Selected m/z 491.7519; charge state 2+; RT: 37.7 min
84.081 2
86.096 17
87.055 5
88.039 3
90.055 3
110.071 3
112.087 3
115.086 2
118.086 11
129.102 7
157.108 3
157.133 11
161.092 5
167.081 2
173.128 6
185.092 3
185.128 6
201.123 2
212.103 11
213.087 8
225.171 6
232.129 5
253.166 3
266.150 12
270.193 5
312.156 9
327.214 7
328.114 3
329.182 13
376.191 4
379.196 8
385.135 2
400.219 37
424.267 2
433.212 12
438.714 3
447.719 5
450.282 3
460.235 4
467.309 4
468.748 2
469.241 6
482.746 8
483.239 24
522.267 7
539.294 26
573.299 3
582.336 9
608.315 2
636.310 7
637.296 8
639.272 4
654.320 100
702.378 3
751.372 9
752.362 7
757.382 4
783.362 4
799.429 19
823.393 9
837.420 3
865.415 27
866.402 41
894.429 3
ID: RLGPDDPNV
ID confidence: confident, 99%
Modified residues: none
Chemical formula: C41H67N13O15
Precursor mass error: +1.3 ppm
Explained intensity: 58%
Bond coverage: 7 of 8
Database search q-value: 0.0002
From protein: Kinesin light chain 2 (KLC2, Q9H0B6)
Taxon: Homo sapiens
Measured neutral mass: 981.489 Da
Fragment ions: 86.10 = Imm-L/I, 87.06 = Imm-N, 88.04 = Imm-D, 112.09 = Imm-R-NH3, 118.09 = y1, 185.09 = PD-CO internal, 212.10 = PN internal, 213.09 = PD internal, 232.13 = y2, 253.17 = b2-NH3, 270.19 = b2, 312.16 = y3-NH3, 327.21 = b3, 328.11 = PDD internal, 329.18 = y3, 376.19 = b7 2+, 385.14 = GPDD internal, 424.27 = b4, 433.21 = b8 2+, 482.75 = precursor-H2O 2+, 483.24 = precursor-NH3 2+, 522.27 = b5-NH3, 539.29 = b5, 636.31 = b6-H2O, 637.30 = b6-NH3, 654.32 = b6, 751.37 = b7, 837.42 = a8, 865.42 = b8
Probable second peptide in the scan: SLDEHGIAAA (2+, m/z 492.24): 90.06 = y1, 161.09 = y2, 201.12 = b2, 639.27 = b6, 752.36 = b7, 783.36 = y8, 823.39 = b8, 894.43 = b9

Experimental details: Source species: Homo sapiens. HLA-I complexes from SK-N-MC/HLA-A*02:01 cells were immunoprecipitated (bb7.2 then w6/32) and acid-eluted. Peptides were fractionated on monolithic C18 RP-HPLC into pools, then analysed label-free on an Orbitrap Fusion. Conditions of this sample: run type: fraction series; strain: SK-N-MC expressing HLA-A*02:01; material: cells; health: Ewing sarcoma; treatment: interferon gamma; dose: 100 IU/mL; time: 24 h; extract: HLA class I peptides (bb7.2 immunoprecipitation); fraction: 2. Take into account that no protease digestion was applied to these peptides. Instrument: Orbitrap Fusion; fragmentation: HCD.